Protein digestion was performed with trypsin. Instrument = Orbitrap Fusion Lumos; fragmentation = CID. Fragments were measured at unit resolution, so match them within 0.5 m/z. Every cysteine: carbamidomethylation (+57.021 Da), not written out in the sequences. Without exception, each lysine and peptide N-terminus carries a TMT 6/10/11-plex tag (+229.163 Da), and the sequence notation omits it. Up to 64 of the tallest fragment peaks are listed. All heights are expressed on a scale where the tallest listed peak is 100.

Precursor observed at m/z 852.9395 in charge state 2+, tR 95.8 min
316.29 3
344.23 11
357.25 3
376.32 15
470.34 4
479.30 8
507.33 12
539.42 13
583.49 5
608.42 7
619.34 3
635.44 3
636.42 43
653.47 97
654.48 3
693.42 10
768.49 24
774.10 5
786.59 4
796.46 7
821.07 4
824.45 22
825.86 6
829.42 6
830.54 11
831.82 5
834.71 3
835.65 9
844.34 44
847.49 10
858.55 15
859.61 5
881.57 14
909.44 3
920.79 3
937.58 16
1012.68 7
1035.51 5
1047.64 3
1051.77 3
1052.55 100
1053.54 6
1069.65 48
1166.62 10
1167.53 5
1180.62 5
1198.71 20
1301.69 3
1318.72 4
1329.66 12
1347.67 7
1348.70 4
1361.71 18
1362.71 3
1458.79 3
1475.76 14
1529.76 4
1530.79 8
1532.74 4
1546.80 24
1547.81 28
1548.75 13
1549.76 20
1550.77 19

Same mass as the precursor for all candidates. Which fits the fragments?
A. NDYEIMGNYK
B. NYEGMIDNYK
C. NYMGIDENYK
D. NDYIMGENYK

Which one? B, NYEGMIDNYK. In terms of matched b and y ions, the counts are 8 for A, 18 for B, 10 for C and 8 for D.

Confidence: 0.99
Fragment matches: 376.32 -> y1 +K | 539.42 -> y2 +Y | 653.47 -> y3 +N | 768.49 -> y4 +D | 881.57 -> y5 +I | 1012.68 -> y6 +M | 1069.65 -> y7 +G | 1198.71 -> y8 +E | 1361.71 -> y9 +Y | 344.23 -> b1 +N | 507.33 -> b2 +Y | 636.42 -> b3 +E | 693.42 -> b4 +G | 824.45 -> b5 +M | 937.58 -> b6 +I | 1052.55 -> b7 +D | 1166.62 -> b8 +N | 1329.66 -> b9 +Y | 635.44 -> y3-H2O | 1180.62 -> y8-H2O | 619.34 -> b3-NH3 | 1035.51 -> b7-NH3 | 316.29 -> a1 | 479.30 -> a2 | 608.42 -> a3 | 796.46 -> a5 | 1301.69 -> a9 | 844.34 -> parent-H2O²⁺ | 654.48 -> y3 13C | 1053.54 -> b7 13C | 1167.53 -> b8 13C | 1362.71 -> y9 13C